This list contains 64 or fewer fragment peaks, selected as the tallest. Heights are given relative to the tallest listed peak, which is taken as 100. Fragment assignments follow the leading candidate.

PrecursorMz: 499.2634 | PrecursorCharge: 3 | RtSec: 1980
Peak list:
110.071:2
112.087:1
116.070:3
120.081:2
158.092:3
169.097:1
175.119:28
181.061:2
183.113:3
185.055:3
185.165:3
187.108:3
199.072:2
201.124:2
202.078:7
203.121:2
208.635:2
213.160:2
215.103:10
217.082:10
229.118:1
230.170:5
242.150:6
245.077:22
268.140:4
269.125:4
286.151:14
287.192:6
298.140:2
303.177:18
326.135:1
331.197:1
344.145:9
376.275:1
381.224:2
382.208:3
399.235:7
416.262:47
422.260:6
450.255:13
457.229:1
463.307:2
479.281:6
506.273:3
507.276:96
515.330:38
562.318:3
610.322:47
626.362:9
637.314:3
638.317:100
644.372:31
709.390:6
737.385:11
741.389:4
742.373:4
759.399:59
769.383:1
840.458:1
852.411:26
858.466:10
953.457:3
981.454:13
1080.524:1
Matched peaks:
y1 175.119
y2 303.177
y3 416.262
y3++ 208.635
y4 515.330
y5 644.372
y6 759.399
y7 858.466
b1 287.192
b2 450.255
b3 507.276
b4 638.317
b5 737.385
b6 852.411
b7 981.454
b8 1080.524
y1-NH3 158.092
y2-NH3 286.151
y3-NH3 399.235
y5-H2O 626.362
y6-H2O 741.389
y6-NH3 742.373
y7-H2O 840.458
a2 422.260
a3 479.281
a4 610.322
a5 709.390
a7 953.457
int VL-CO 185.165
int VD-CO 187.108
int EV-CO 201.124
int VL 213.160
int VD 215.103
int DE-CO 217.082
int EV 229.118
int LQ 242.150
int DE 245.077
int VDE-H2O 326.135
int VDE 344.145
int DEVL 457.229
immonium R-NH3 112.087
intact tag 230.170
Best hit: (tmt)-GYGMVDEVLQR (almost certain)
Chemical formula: C62[13C]4H107N16[15N]O20S
Calculated mass: 1494.7704 Da
Mass error: -1.3 ppm
Explained intensity: 92%
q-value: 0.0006
Precursor neutral mass: 1494.768 Da
Order not fixed by the main ion series: none

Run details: The origin of the sample is Chryseobacterium sp. P567. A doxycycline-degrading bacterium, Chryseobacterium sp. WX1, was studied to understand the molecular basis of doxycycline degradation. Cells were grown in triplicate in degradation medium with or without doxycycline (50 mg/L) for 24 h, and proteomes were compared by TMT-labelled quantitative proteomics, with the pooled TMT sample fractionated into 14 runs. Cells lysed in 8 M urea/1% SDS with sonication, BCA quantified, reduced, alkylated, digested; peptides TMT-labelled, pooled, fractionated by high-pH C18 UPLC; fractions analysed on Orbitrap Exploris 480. Sample details: strain: WX1; material: cells; time: 24 h; medium: doxycycline degradation medium. Proteolysis was carried out with trypsin. Instrument: Orbitrap Exploris 480; fragmentation: HCD.